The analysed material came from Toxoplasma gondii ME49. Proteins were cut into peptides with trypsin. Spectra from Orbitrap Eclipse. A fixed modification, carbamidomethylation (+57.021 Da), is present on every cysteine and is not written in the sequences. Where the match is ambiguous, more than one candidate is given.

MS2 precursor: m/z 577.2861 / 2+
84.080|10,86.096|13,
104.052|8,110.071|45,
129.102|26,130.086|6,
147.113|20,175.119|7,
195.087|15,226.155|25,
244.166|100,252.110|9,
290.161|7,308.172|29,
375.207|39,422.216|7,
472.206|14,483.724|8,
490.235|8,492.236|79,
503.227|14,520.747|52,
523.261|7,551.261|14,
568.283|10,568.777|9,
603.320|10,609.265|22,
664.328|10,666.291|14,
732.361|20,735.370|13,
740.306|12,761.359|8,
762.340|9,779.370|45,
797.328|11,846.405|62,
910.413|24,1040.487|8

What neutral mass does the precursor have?
It is 1152.558 Da, since (m/z − 1.00728) × 2 gives that value.

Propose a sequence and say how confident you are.
LGHNELDMPK
Probability: 99%
Alternatives: -

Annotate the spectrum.
immonium K-NH3 at 84.080, immonium L/I at 86.096, immonium M at 104.052, immonium H at 110.071, y1-H2O at 129.102, y1-NH3 at 130.086, y1 at 147.113, internal-GH at 195.087, y2-H2O at 226.155, y2 at 244.166, internal-HN at 252.110, b3-H2O at 290.161, b3 at 308.172, y3 at 375.207, b4 at 422.216, internal-NELD at 472.206, y8-NH3 2+ at 483.724, y4 at 490.235, y8 2+ at 492.236, y9 2+ at 520.747, a5 at 523.261, b5 at 551.261, precursor-H2O 2+ at 568.283, precursor-NH3 2+ at 568.777, y5 at 603.320, y6 at 732.361, b7-H2O at 761.359, b7-NH3 at 762.340, b7 at 779.370, y7 at 846.405, b8 at 910.413, y9 at 1040.487